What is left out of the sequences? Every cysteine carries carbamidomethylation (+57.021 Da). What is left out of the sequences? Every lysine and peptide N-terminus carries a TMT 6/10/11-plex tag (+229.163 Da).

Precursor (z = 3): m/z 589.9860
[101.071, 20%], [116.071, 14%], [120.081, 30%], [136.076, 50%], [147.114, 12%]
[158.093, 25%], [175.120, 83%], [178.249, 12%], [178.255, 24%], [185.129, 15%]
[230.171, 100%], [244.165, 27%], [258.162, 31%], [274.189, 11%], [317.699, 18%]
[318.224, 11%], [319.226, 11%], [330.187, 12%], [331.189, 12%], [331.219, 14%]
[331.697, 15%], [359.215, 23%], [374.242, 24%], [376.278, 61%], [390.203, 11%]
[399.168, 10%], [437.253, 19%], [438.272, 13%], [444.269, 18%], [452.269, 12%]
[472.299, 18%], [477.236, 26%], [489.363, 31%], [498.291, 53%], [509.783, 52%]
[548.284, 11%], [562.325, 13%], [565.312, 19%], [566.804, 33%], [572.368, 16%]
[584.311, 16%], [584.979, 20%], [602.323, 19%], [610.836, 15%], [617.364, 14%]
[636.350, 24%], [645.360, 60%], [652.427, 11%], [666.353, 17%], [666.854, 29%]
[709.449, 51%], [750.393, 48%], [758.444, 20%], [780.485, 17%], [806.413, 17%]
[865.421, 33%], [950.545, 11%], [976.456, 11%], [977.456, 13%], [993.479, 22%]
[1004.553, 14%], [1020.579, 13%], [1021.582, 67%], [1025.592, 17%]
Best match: REFIQDNAQYVR (confidence 0.99)
Modified residues: only the fixed ones
Molecular formula: C75[13C]4H123N22[15N]O23
Precursor mass error: +5.4 ppm
Matched intensity: 54%
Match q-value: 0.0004
From protein: DNA gyrase subunit B (gyrB, B8FXX0)
Location: 629-640
Ions assigned: 175.12 y1, 274.19 y2, 437.25 y3, 565.31 y4, 636.35 y5, 750.39 y6, 865.42 y7, 993.48 y8, 258.16 b2++, 331.70 b3++, 452.27 b5++, 509.78 b6++, 566.80 b7++, 602.32 b8++, 666.35 b9++, 158.09 y1-NH3, 548.28 y4-NH3, 976.46 y8-NH3, 498.29 b2-NH3, 645.36 b3-NH3, 758.44 b4-NH3, 584.31 precursor-NH3+++, 390.20 internal-EFI, 101.07 imm. Q, 120.08 imm. F, 136.08 imm. Y, 230.17 tag ion, 977.46 y8-NH3 isotope

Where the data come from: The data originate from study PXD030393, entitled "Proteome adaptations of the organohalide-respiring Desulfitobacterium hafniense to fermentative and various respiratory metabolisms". Source organism: Desulfitobacterium hafniense DCB-2. Recorded for this sample: strain: DCB-2; material: cells; extract: OFF-Gel peptide fraction; fraction: 06. Digestion protease: trypsin. Data were collected with HCD fragmentation on Orbitrap Fusion Lumos.